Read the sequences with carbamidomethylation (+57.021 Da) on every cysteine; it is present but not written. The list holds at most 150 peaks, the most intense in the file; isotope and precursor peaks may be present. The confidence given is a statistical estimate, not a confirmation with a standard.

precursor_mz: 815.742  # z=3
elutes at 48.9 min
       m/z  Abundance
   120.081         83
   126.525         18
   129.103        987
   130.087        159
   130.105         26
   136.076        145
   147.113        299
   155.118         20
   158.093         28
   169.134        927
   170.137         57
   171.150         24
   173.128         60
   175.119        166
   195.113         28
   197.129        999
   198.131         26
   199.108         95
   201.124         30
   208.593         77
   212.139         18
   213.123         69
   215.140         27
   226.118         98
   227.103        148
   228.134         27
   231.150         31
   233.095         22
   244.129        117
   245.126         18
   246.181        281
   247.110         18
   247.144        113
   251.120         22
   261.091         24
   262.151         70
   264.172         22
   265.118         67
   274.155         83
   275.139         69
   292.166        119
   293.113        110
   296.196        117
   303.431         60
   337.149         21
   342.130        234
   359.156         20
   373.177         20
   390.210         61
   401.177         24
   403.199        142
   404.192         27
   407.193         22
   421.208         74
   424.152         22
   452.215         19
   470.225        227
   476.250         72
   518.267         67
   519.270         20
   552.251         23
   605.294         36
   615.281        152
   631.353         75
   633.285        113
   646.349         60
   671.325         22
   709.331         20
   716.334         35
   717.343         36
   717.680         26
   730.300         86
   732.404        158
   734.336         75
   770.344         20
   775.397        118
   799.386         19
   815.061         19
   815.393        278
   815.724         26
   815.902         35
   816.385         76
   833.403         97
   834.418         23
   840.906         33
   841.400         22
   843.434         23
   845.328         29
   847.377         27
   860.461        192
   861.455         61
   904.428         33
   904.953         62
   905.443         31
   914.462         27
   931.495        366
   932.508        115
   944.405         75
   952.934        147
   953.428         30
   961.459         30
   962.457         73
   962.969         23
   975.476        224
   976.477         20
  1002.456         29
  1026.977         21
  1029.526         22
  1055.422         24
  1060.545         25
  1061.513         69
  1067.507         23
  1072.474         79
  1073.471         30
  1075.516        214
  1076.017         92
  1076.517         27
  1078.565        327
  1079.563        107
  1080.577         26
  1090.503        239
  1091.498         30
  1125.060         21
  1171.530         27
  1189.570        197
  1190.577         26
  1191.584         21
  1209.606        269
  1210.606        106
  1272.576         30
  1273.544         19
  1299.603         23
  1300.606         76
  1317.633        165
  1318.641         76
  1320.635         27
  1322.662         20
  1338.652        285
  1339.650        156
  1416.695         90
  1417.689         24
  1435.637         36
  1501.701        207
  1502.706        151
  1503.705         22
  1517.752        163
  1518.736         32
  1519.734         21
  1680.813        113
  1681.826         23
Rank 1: VPVPEDKYTVQVDAEEREDVK (99%)
Theoretical neutral mass: 2444.2071 Da; Explained intensity: 55%; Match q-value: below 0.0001; Protein match: ATP synthase subunit d, mitochondrial (ATP5PD, A0ABI8AKQ6); Residues: 79-99; Taxon: Felis catus; Measured neutral mass: 2444.204 Da; Order not fixed by the main ion series: V1-P2, R17-D19
Peaks accounted for: [(129.103, "y1-H2O"), (130.087, "y1-NH3"), (130.105, "y1-H2O isotope"), (136.076, "immonium Y"), (147.113, "y1"), (169.134, "a2"), (170.137, "a2 isotope"), (173.128, "int TV-CO"), (197.129, "b2"), (198.131, "b2 isotope"), (199.108, "int PE-CO"), (201.124, "int TV"), (227.103, "int PE"), (228.134, "int VQ"), (244.129, "int DK"), (246.181, "y2"), (264.172, "int KY-CO"), (265.118, "int YT"), (292.166, "int KY"), (296.196, "b3"), (342.130, "int PED"), (401.177, "int RED"), (407.193, "int DKY"), (470.225, "int PEDK"), (633.285, "int PEDKY"), (646.349, "y5"), (717.343, "y18+++"), (717.680, "y18+++ isotope"), (734.336, "int PEDKYT"), (775.397, "y6"), (840.906, "y14++"), (841.400, "y14++ isotope"), (904.428, "y7"), (904.953, "y15++"), (962.457, "y16++"), (975.476, "y8"), (976.477, "y8 isotope"), (1026.977, "y17++"), (1029.526, "b9"), (1075.516, "y18++"), (1076.017, "y18++ isotope"), (1076.517, "y18++ 2nd isotope"), (1090.503, "y9"), (1091.498, "y9 isotope"), (1125.060, "y19++"), (1189.570, "y10"), (1190.577, "y10 isotope"), (1191.584, "y10 2nd isotope"), (1299.603, "y11-H2O"), (1300.606, "y11-NH3"), (1317.633, "y11"), (1318.641, "y11 isotope"), (1416.695, "y12"), (1417.689, "y12 isotope"), (1517.752, "y13"), (1680.813, "y14"), (1681.826, "y14 isotope")]

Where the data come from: Derived from Felis catus. Resource study building a PeptideAtlas of the domestic cat proteome from immortalized feline cell lines, several tissues and serum using DDA proteomics. Tissues come from a single healthy cat, acquired as technical replicate runs; the aim is identification coverage, not comparison between groups. Sample details: material: brain tissue; health: healthy. The peptides come from proteins digested with trypsin. How were the spectra acquired? On Q Exactive HF, using HCD.